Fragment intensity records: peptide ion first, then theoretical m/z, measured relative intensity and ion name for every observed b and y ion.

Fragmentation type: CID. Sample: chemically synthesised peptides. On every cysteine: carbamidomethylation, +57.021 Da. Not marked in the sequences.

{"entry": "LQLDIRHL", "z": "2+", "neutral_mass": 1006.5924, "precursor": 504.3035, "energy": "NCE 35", "mz_values": [242.150,269.161,355.234,383.732,425.262,438.756,447.761,470.261,538.346,583.345,653.373,739.446,766.457,876.505,894.516], "intensity_values": [48.5,6.2,7.2,8.2,28.9,51.6,58.7,11.3,41.2,2.1,42.3,8.2,100.0,3.1,3.1], "ann": ["b(2)","y(2)","b(3)","y(6) 2+","y(3)","b(7) 2+","y(7) 2+","b(4)","y(4)","b(5)","y(5)","b(6)","y(6)","b(7)","y(7)"]}

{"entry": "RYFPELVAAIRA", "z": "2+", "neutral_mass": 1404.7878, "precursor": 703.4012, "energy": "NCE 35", "mz_values": [403.713,453.248,467.240,470.285,488.766,501.314,524.285,543.819,600.383,658.877,693.336,713.467,806.420,905.488,939.562,976.525,1047.562,1086.631,1160.646,1249.694], "intensity_values": [6.9,17.2,10.3,3.4,17.2,6.9,6.9,3.4,6.9,100.0,31.0,34.5,24.1,20.7,41.4,24.1,37.9,27.6,20.7,41.4], "ann": ["b(6) 2+","b(7) 2+","b(3)","y(9) 2+","b(8) 2+","y(5)","b(9) 2+","y(10) 2+","y(6)","b(11) 2+","b(5)","y(7)","b(6)","b(7)","y(9)","b(8)","b(9)","y(10)","b(10)","y(11)"]}

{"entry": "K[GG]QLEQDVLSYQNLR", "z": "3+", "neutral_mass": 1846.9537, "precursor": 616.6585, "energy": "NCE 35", "mz_values": [175.119,186.106,201.627,265.656,288.203,347.188,371.204,390.704,402.246,428.712,447.246,478.246,484.288,496.780,530.305,534.788,554.293,578.304,659.836,682.844,693.368,723.865,739.386,741.389,780.400,803.415,837.428,856.416,893.484,955.484,992.552,1068.568,1107.579,1155.600], "intensity_values": [2.0,1.0,1.0,1.0,7.0,11.0,9.0,13.0,21.0,14.0,45.0,45.0,9.0,5.0,54.0,67.0,13.0,53.0,17.0,3.0,45.0,33.0,8.0,8.0,100.0,8.0,19.0,15.0,47.0,29.0,1.0,9.0,1.0,2.0], "ann": ["y(1)","b(2) 2+","y(3) 2+","y(4) 2+","y(2)","y(5) 2+","b(2)","y(6) 2+","y(3)","b(6) 2+","y(7) 2+","b(7) 2+","b(3)","y(8) 2+","y(4)","b(8) 2+","y(9) 2+","b(9) 2+","b(10) 2+","y(11) 2+","y(5)","b(11) 2+","y(12) 2+","b(5)","y(6)","y(13) 2+","b(13) 2+","b(6)","y(7)","b(7)","y(8)","b(8)","y(9)","b(9)"]}

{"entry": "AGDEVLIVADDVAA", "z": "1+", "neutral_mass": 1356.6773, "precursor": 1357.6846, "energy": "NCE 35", "mz_values": [585.288,660.320,698.372,773.404,797.440,868.477,886.488,983.504,985.556,1098.531,1114.599,1197.600,1268.637,1286.647], "intensity_values": [3.0,2.0,10.0,3.0,21.0,12.0,1.0,12.0,4.0,45.0,1.0,100.0,98.0,3.0], "ann": ["b(6)","y(7)","b(7)","y(8)","b(8)","b(9)","y(9)","b(10)","y(10)","b(11)","y(11)","b(12)","b(13)","y(13)"]}

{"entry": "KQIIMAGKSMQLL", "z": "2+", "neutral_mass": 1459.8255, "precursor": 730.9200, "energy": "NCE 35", "mz_values": [245.186,257.161,343.207,360.210,370.245,371.718,373.245,388.720,424.239,479.281,483.329,489.759,504.285,544.801,546.301,591.317,602.843,608.831,614.369,665.373,666.873,685.407,719.412,742.428,776.433,847.471,870.523,957.555,978.511,1088.595,1091.595,1204.679,1216.654,1332.738], "intensity_values": [2.0,3.0,2.0,5.0,11.0,5.0,6.0,2.0,2.0,1.0,18.0,2.0,5.0,3.0,3.0,8.0,9.0,21.0,29.0,100.0,33.0,29.0,6.0,6.0,23.0,34.0,14.0,7.0,29.0,7.0,19.0,16.0,5.0,21.0], "ann": ["y(2)","b(2)","b(6) 2+","y(6) 2+","b(3)","b(7) 2+","y(3)","y(7) 2+","y(8) 2+","b(9) 2+","b(4)","y(9) 2+","y(4)","b(10) 2+","y(10) 2+","y(5)","y(11) 2+","b(11) 2+","b(5)","b(12) 2+","y(12) 2+","b(6)","y(6)","b(7)","y(7)","y(8)","b(8)","b(9)","y(9)","b(10)","y(10)","y(11)","b(11)","y(12)"]}

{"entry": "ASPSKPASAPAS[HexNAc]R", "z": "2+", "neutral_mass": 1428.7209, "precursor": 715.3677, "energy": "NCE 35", "mz_values": [343.161,465.230,471.256,544.291,568.309,628.312,633.320,636.333,639.346,679.849,704.357,791.389,797.415,862.427,959.479,1087.574,1174.606], "intensity_values": [2.0,1.0,2.0,5.0,2.0,1.0,10.0,57.0,3.0,3.0,4.0,4.0,3.0,2.0,100.0,3.0,2.0], "ann": ["b(4)","y(2)","b(5)","y(9) 2+","b(6)","b(12) 2+","y(4)","y(11) 2+","b(7)","y(12) 2+","y(5)","y(6)","b(9)","y(7)","y(8)","y(9)","y(10)"]}

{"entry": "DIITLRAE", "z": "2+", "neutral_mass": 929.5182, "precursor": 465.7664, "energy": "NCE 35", "mz_values": [148.060,219.098,229.118,295.169,342.202,351.711,375.199,392.240,408.253,443.250,488.283,556.334,589.330,702.414,712.435,783.472], "intensity_values": [2.0,12.0,49.0,1.0,30.0,29.0,16.0,3.0,4.0,16.0,24.0,5.0,87.0,100.0,14.0,5.0], "ann": ["y(1)","y(2)","b(2)","y(5) 2+","b(3)","y(6) 2+","y(3)","b(7) 2+","y(7) 2+","b(4)","y(4)","b(5)","y(5)","y(6)","b(6)","b(7)"]}

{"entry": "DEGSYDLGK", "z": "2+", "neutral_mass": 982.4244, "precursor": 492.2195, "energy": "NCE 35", "mz_values": [204.134,245.077,302.098,317.218,389.130,432.245,434.706,595.309,667.221,682.341,739.362,780.305,837.326], "intensity_values": [4.0,35.0,4.0,4.0,8.0,4.0,2.0,19.0,2.0,9.0,100.0,3.0,1.0], "ann": ["y(2)","b(2)","b(3)","y(3)","b(4)","y(4)","y(8) 2+","y(5)","b(6)","y(6)","y(7)","b(7)","b(8)"]}

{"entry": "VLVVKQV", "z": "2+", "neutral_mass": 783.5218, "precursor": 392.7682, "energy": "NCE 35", "mz_values": [213.160,246.145,286.692,312.228,334.229,343.234,374.240,411.297,473.308,539.392,572.377,667.450,685.461], "intensity_values": [48.0,1.0,3.0,12.0,2.0,3.0,9.0,3.0,24.0,1.0,100.0,5.0,4.0], "ann": ["b(2)","y(2)","y(5) 2+","b(3)","b(6) 2+","y(6) 2+","y(3)","b(4)","y(4)","b(5)","y(5)","b(6)","y(6)"]}

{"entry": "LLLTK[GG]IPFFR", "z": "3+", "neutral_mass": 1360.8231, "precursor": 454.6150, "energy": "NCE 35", "mz_values": [227.175,283.658,322.187,340.259,342.226,398.768,441.307,447.295,469.256,511.793,566.309,568.335,624.877,679.393,683.445,796.529], "intensity_values": [15.0,66.0,2.0,8.0,3.0,34.0,21.0,2.0,6.0,9.0,100.0,75.0,3.0,1.0,8.0,17.0], "ann": ["b(2)","y(4) 2+","y(2)","b(3)","b(5) 2+","b(6) 2+","b(4)","b(7) 2+","y(3)","y(7) 2+","y(4)","y(8) 2+","y(9) 2+","y(5)","b(5)","b(6)"]}

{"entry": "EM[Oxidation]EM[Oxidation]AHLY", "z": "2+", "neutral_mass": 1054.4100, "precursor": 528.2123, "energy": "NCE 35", "mz_values": [182.081,277.085,295.165,325.652,381.133,390.173,406.128,432.224,437.675,463.691,503.261,553.163,650.297,761.259,779.339,874.343,926.375], "intensity_values": [45.0,13.0,12.0,5.0,7.0,22.0,5.0,38.0,100.0,7.0,60.0,1.0,27.0,12.0,40.0,31.0,1.0], "ann": ["y(1)","b(2)","y(2)","y(5) 2+","b(6) 2+","y(6) 2+","b(3)","y(3)","b(7) 2+","y(7) 2+","y(4)","b(4)","y(5)","b(6)","y(6)","b(7)","y(7)"]}

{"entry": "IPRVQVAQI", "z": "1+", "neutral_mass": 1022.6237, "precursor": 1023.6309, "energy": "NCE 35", "mz_values": [367.245,466.314,558.325,594.372,693.441,764.478,813.494,892.536,910.547], "intensity_values": [4.0,3.0,1.0,3.0,2.0,8.0,20.0,19.0,100.0], "ann": ["b(3)","b(4)","y(5)","b(5)","b(6)","b(7)","y(7)","b(8)","y(8)"]}

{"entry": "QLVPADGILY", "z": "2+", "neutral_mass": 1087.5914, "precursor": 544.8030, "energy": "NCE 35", "mz_values": [182.081,242.150,295.165,341.218,465.271,509.308,580.298,624.335,681.357,748.388,794.441,907.525], "intensity_values": [25.8,11.3,46.8,50.0,4.8,14.5,9.7,4.8,3.2,95.1,100.0,74.2], "ann": ["y(1)","b(2)","y(2)","b(3)","y(4)","b(5)","y(5)","b(6)","b(7)","y(7)","b(8)","b(9)"]}